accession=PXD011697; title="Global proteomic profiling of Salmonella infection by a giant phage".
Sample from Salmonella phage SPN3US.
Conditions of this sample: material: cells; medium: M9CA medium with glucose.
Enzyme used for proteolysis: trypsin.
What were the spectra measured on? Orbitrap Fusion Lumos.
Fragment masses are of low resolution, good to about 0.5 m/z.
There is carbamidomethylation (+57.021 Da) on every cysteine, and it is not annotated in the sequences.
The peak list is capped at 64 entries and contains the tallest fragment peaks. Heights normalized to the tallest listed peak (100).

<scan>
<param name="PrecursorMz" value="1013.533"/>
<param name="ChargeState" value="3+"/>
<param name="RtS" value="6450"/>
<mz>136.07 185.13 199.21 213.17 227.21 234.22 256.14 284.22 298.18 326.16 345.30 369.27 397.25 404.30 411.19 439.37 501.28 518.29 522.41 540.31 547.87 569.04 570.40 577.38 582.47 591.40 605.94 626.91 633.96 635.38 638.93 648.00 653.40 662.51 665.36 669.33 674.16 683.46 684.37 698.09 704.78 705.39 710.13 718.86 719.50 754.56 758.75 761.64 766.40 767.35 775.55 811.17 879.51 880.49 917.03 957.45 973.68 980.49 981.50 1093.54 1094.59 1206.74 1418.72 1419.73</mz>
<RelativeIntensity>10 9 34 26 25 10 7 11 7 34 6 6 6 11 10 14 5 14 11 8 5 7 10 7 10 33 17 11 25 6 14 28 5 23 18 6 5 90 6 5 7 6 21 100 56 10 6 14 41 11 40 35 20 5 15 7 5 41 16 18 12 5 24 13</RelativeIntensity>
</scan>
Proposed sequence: ILYDDAEHHSIAALAPDLLTITFNGLSK
P(correct): 99%
PTMs: none
Formula: C138H216N34O43
Matched intensity: 62%
Cleavages seen: 17 of 27
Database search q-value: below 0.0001
Precursor neutral mass: 3037.577 Da
Order not fixed by the main ion series: Y3-H8, H9-S10, P16-D17, G25-L26, S27-K28
Ion assignments:
- b13^2, 718.86
- b12^2, 683.46
- y9, 980.49
- y7, 766.40
- b14^2, 775.55
- b15^2, 811.17
- a2, 199.21
- b10^2, 591.40
- b11^2, 648.00
- b2, 227.21
- y13, 1418.72
- y13^2, 710.13
- y8, 879.51
- y6, 665.36
- y10, 1093.54
- y9 iso1, 981.50
- b17^2, 917.03
- y5, 518.29
- y13 iso1, 1419.73
- y10 iso1, 1094.59
- y7 iso1, 767.35
- y4, 404.30
- immonium Y, 136.07
- y2, 234.22
- b8, 957.45
- y11, 1206.74
- y8 iso1, 880.49
- y5-17, 501.28